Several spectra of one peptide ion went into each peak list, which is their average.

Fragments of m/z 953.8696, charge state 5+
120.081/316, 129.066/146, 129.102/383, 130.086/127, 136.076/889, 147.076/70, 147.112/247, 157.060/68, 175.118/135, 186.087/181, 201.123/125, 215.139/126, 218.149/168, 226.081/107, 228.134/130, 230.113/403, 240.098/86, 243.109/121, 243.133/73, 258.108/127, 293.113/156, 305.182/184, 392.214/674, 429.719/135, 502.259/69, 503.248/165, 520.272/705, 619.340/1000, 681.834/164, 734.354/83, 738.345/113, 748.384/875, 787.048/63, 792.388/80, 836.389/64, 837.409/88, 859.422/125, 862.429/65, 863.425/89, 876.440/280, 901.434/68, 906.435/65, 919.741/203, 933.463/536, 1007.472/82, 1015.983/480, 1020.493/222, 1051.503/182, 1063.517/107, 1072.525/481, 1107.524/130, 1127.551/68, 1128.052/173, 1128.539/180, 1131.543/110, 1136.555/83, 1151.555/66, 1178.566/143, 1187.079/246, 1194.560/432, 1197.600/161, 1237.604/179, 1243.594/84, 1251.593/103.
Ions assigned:
m/z 147.112: y1 +K
m/z 218.149: y2 +A
m/z 305.182: y3 +S
m/z 392.214: y4 +S
m/z 520.272: y5 +Q
m/z 619.340: y6 +V
m/z 748.384: y7 +E
m/z 876.440: y8 +Q
m/z 933.463: y9 +G
m/z 1020.493: y10 +S
m/z 1107.524: y11 +S
m/z 1194.560: y12 +S
m/z 901.434: y17²⁺
m/z 1015.983: y19²⁺ +TQ
m/z 1072.525: y20²⁺ +I
m/z 1136.555: y21²⁺ +Q
m/z 1187.079: y22²⁺ +T
m/z 1251.593: y23²⁺ +E
m/z 1131.543: y30³⁺
m/z 258.108: b2 +QE
m/z 129.102: y1-H2O
m/z 130.086: y1-NH3
m/z 201.123: y2-NH3
m/z 502.259: y5-H2O
m/z 503.248: y5-NH3
m/z 859.422: y8-NH3
m/z 429.719: y8-H2O²⁺
m/z 1007.472: y19-NH3²⁺
m/z 1063.517: y20-H2O²⁺
m/z 1127.551: y21-H2O²⁺
m/z 1178.566: y22-NH3²⁺
m/z 240.098: b2-H2O
m/z 230.113: a2
m/z 186.087: int(GQ)
m/z 215.139: int(IT)
m/z 228.134: int(VQ)
m/z 243.109: int(NQ)
m/z 243.133: int(IE)
m/z 293.113: int(EY)
m/z 136.076: imm Y
m/z 1128.052: y21-H2O²⁺ 13C
m/z 1128.539: y21-H2O²⁺ 13C2
Best match: QEYEQLIAKNRKDIENQYETQITQIEHEVSSSGQEVQSSAK
Confidence: confident
Modified residues: none | Species: Homo sapiens

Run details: The sample was sourced from Homo sapiens. Precursors were fragmented using HCD.